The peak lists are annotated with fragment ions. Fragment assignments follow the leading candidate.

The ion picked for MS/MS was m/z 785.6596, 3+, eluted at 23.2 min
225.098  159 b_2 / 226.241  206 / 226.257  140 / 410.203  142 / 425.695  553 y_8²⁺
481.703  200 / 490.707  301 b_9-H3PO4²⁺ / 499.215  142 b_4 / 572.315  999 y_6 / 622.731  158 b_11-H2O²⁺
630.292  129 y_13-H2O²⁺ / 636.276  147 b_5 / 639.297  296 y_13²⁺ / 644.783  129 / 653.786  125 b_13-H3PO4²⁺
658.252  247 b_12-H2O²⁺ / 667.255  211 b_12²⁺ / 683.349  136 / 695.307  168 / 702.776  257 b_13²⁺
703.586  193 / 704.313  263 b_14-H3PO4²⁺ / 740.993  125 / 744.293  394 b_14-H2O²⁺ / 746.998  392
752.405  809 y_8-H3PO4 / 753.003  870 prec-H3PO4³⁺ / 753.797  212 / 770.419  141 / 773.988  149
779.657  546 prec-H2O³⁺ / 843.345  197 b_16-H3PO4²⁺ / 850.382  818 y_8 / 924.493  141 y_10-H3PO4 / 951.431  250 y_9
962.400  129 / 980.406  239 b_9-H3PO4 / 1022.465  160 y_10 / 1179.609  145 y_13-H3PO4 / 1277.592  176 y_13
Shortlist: {"HSHHHS[Phospho]SSTPSAATPT[Phospho]PTAGAR": 0.30, "HSHHHSS[Phospho]STPSAATPT[Phospho]PTAGAR": 0.25, "HSHHHSSST[Phospho]PSAATPT[Phospho]PTAGAR": 0.15, "HSHHHSSS[Phospho]TPSAATPT[Phospho]PTAGAR": 0.15}
Same sequence; the site is what is uncertain.

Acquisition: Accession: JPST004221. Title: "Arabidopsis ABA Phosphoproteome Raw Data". The sample was obtained from Arabidopsis thaliana. Sample details: strain: Col-0; genotype: wild type; material: root; treatment: abscisic acid (ABA); dose: 50 µM; time: 0 min; extract: phosphopeptide enrichment (HAMMOC). The proteins were cleaved with trypsin. Spectra were recorded on Q Exactive using HCD fragmentation.